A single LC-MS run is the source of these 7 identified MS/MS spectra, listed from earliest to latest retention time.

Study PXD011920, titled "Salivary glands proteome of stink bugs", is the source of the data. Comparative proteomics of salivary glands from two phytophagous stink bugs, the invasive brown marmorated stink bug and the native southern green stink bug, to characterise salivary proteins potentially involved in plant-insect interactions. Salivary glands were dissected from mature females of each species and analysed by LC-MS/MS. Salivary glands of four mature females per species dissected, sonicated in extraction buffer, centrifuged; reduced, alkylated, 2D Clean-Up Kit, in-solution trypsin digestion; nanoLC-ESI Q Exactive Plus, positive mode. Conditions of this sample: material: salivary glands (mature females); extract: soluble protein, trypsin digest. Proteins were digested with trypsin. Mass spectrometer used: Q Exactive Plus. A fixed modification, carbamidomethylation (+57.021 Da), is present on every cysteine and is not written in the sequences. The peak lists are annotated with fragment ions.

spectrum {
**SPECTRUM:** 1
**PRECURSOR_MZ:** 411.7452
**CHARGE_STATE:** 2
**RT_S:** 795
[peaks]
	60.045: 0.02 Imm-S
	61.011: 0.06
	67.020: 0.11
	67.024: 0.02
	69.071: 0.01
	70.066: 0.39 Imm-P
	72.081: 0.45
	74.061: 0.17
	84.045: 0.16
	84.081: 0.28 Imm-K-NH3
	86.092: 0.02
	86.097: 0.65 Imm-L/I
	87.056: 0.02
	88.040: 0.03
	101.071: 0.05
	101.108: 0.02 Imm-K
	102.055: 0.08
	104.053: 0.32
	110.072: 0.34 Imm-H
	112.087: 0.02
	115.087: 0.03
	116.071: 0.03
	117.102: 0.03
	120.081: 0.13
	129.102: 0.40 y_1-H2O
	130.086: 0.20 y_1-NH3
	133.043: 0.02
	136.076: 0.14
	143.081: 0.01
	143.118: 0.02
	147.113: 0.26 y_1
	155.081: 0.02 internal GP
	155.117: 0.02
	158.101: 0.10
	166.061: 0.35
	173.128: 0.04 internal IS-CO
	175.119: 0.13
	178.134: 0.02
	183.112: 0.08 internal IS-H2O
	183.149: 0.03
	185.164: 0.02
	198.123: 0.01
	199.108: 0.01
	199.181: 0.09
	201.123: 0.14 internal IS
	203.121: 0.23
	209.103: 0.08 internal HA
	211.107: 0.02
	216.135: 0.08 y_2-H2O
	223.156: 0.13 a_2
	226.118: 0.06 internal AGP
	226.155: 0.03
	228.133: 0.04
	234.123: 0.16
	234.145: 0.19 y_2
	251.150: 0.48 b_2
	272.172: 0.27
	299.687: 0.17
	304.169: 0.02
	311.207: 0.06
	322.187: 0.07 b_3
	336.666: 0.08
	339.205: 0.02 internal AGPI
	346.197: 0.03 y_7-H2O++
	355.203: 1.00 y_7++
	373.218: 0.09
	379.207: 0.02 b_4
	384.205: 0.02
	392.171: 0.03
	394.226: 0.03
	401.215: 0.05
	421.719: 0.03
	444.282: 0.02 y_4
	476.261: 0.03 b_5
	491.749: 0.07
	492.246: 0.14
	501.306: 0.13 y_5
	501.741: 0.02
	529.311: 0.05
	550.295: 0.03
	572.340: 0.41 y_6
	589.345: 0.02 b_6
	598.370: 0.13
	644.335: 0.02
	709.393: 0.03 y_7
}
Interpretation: IHAGPISK, 0.99
Monoisotopic mass: 821.4759 Da
Cleavages seen: 7 of 7

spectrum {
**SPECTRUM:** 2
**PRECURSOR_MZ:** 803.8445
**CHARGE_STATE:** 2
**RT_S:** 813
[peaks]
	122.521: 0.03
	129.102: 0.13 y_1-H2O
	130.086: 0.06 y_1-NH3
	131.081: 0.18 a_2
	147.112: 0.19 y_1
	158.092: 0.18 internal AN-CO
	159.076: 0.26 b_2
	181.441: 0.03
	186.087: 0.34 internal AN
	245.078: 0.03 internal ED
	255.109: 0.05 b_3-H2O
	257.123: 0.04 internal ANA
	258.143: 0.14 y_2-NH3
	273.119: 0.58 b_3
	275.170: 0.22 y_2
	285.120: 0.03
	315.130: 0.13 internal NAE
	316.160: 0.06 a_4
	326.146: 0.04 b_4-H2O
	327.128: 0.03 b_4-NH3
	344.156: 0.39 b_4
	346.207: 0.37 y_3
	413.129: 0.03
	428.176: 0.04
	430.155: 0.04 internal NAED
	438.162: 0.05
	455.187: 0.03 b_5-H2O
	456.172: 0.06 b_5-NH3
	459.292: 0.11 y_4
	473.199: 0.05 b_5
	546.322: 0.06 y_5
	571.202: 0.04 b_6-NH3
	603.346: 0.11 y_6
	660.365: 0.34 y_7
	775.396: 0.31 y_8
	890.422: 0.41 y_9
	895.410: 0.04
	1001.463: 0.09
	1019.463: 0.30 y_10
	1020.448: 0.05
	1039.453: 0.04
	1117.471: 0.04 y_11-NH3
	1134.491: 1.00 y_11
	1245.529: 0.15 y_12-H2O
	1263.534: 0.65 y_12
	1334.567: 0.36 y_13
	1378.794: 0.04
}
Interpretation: SANAEDEDDGGSLAQK, 0.99
Monoisotopic mass: 1605.6754 Da
Cleavages seen: 14 of 15

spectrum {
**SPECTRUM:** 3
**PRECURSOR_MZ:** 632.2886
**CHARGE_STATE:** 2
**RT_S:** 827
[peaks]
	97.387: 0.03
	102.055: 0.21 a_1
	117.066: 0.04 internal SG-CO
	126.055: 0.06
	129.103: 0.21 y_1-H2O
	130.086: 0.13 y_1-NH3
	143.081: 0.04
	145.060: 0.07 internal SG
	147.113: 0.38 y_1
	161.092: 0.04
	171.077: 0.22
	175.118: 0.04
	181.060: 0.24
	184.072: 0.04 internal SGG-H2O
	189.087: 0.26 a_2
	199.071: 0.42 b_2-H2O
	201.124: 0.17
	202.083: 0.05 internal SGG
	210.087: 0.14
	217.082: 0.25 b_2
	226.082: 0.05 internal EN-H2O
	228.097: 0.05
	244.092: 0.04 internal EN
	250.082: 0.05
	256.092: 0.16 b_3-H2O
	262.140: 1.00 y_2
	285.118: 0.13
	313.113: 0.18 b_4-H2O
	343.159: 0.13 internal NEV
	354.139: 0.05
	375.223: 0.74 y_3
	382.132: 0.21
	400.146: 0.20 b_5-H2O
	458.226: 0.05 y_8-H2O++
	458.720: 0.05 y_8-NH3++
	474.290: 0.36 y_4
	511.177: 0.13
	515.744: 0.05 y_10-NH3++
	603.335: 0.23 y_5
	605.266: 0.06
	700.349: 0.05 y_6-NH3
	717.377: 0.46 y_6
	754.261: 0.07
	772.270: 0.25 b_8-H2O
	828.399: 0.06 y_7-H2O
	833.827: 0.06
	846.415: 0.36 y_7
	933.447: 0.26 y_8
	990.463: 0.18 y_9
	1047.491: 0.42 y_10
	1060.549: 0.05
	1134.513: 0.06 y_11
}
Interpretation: ESGGSENEVIDK, 0.99
Monoisotopic mass: 1262.5626 Da
Cleavages seen: 11 of 11

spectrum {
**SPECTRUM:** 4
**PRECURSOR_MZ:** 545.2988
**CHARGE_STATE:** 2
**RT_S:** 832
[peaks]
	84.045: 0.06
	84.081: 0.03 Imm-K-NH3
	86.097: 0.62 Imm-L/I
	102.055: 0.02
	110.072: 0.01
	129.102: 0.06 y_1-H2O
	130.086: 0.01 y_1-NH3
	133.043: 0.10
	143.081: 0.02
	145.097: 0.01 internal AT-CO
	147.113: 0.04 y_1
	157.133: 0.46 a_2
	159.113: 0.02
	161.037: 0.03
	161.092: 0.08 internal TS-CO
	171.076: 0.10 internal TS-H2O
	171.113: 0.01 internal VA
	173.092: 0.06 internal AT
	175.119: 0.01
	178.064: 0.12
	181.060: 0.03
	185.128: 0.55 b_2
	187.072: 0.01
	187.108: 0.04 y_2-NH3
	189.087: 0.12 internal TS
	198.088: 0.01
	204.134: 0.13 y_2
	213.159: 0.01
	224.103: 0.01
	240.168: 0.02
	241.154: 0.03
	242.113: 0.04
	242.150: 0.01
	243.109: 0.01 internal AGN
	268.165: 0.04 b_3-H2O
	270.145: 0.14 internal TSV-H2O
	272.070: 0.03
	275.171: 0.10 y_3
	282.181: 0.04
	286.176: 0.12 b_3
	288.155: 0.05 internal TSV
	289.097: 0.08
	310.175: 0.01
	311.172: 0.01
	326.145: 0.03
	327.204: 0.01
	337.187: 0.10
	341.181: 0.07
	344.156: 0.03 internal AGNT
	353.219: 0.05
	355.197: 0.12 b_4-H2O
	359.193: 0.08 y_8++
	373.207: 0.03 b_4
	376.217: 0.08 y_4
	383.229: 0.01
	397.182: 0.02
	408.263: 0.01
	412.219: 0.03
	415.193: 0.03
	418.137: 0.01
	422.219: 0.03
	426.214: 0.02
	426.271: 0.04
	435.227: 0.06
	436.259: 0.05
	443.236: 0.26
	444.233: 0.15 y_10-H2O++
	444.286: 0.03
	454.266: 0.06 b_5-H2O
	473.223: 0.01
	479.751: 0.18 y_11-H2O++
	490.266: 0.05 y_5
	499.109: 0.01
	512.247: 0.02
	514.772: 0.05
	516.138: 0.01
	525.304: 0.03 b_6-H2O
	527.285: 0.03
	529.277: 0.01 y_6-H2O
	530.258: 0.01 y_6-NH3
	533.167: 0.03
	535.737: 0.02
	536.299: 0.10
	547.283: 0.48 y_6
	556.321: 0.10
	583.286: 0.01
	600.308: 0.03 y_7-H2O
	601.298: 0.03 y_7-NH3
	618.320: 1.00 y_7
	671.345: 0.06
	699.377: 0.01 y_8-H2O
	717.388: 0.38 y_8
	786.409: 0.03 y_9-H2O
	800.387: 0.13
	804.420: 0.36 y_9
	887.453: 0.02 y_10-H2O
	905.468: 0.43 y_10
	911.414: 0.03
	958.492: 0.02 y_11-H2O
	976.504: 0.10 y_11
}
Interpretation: LATSVAGNTAGK, 0.99
Monoisotopic mass: 1088.5826 Da
Cleavages seen: 11 of 11
Probably co-isolated: CQEDLPGNR/2 at m/z 544.74, with y_1 175.119, b_2 289.097, b_3 418.137, y_4 443.236, b_4 533.167, y_5 556.321, y_6 671.345, y_7 800.387

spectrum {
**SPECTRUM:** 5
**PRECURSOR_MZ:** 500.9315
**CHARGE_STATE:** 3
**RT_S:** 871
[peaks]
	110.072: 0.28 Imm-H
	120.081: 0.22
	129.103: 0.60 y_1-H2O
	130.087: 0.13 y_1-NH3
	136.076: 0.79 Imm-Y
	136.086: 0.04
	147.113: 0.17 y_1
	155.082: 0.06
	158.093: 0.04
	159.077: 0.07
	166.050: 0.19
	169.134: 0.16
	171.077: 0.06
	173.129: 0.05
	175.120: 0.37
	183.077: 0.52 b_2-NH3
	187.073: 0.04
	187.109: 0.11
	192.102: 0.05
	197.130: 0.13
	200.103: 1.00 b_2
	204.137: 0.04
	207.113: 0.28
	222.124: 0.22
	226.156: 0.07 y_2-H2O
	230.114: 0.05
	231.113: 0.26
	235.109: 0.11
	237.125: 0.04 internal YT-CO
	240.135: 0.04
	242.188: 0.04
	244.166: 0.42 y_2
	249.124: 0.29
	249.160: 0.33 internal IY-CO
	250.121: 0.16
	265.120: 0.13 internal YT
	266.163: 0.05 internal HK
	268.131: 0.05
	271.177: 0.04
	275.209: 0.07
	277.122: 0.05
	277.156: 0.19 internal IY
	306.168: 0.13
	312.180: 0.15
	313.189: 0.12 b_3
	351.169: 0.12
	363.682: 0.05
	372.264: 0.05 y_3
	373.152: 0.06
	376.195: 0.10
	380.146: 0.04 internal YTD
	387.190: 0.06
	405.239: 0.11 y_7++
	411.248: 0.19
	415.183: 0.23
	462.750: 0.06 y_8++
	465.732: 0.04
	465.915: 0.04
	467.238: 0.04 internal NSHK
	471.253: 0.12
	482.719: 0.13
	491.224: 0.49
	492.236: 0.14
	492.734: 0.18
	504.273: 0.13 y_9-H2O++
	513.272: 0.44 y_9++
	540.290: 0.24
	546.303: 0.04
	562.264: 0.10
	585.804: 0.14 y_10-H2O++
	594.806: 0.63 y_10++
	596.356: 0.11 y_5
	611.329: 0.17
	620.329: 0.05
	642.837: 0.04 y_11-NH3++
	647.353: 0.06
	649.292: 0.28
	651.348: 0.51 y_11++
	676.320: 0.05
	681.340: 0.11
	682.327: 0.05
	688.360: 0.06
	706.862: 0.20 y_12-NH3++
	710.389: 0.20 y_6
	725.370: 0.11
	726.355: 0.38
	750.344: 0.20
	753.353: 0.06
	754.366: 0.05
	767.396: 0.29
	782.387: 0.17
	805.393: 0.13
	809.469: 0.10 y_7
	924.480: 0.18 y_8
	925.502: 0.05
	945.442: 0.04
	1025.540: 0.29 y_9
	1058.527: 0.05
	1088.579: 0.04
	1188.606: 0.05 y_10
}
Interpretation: AQIYTDVNSHKPK, 0.99
Monoisotopic mass: 1499.7732 Da
Cleavages seen: 10 of 12
Probably co-isolated: EFNAEVHR/2 at m/z 501.24, with y_1 175.120, y_2 312.180, y_3 411.248, y_4 540.290, y_5 611.329, y_6 725.370

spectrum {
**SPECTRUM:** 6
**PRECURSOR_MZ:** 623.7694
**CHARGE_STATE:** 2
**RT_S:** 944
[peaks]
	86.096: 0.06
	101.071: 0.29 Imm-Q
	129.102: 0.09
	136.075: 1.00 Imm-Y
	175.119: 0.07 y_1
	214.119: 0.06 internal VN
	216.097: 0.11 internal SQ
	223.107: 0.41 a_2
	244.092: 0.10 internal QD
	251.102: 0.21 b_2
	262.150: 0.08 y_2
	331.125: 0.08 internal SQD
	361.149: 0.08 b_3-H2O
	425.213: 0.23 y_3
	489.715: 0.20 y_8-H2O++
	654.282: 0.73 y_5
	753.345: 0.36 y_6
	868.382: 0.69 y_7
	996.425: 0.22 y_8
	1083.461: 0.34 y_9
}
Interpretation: YSQDVNDYSR, 0.99
Monoisotopic mass: 1245.5262 Da
Cleavages seen: 8 of 9

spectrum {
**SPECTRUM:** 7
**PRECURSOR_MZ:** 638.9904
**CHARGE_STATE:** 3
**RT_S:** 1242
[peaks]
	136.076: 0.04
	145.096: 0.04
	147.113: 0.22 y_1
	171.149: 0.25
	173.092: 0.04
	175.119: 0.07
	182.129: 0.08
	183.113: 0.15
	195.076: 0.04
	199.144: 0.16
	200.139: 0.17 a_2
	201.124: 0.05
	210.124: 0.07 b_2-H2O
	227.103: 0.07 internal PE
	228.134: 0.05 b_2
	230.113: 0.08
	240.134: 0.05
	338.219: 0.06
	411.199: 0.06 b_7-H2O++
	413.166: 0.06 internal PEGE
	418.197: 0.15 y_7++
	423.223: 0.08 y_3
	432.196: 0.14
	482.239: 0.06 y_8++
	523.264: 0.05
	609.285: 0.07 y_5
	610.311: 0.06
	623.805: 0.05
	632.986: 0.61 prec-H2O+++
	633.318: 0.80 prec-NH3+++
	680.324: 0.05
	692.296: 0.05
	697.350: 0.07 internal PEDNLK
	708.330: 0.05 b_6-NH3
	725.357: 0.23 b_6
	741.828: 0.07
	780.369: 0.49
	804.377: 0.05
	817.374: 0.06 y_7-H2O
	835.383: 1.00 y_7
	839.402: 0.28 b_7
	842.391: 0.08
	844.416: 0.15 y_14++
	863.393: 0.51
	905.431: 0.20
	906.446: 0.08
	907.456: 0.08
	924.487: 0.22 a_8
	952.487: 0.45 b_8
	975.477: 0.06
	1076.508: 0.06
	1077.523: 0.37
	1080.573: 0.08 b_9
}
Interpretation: QVRPEDNLKPEGEFEK, 0.99
Monoisotopic mass: 1913.9483 Da
Cleavages seen: 8 of 15